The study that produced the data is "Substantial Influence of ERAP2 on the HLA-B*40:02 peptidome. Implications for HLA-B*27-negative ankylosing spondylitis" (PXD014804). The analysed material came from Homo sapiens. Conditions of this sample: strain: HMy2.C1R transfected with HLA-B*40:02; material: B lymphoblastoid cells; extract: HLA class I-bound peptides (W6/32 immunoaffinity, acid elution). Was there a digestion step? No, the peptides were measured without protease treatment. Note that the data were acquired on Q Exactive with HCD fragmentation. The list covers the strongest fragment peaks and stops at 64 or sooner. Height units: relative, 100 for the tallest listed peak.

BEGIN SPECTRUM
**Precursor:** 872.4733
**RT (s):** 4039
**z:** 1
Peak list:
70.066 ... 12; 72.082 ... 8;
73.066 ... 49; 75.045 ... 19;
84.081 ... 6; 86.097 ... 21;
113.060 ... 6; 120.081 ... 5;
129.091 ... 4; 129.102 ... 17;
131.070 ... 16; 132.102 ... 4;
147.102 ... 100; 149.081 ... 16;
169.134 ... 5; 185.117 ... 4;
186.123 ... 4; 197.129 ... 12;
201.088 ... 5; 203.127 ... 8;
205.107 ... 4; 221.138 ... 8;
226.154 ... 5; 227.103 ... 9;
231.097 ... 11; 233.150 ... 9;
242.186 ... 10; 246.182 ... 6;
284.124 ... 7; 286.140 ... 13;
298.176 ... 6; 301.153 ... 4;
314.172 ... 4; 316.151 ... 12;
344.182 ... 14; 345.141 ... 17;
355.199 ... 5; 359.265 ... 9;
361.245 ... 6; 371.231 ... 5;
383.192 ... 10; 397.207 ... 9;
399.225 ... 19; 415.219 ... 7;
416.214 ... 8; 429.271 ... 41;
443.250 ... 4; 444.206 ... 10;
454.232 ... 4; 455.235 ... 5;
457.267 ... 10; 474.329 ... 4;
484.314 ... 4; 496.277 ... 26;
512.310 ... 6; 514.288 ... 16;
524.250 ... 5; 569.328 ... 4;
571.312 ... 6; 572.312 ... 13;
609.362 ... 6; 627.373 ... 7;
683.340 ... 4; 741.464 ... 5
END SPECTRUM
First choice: TENVPVTL
Posterior probability: 0.98
Alternatives: -
Mods: none
Theoretical neutral mass: 871.4651 Da
Precursor mass error: +1.1 ppm
Bond coverage: 5 of 7
Residues the ladder does not order: T1-E2, P5-V6
Peak identities: 70.066 = immonium P, 72.082 = immonium V, 86.097 = immonium L/I, 132.102 = y1, 231.097 = b2, 233.150 = y2, 345.141 = b3, 416.214 = a4, 429.271 = y4, 444.206 = b4
Probable second peptide in the scan: AELTVIKV [z=1] - 201.088 = b2, 246.182 = y2, 314.172 = b3, 359.265 = y3, 415.219 = b4, 514.288 = b5, 627.373 = b6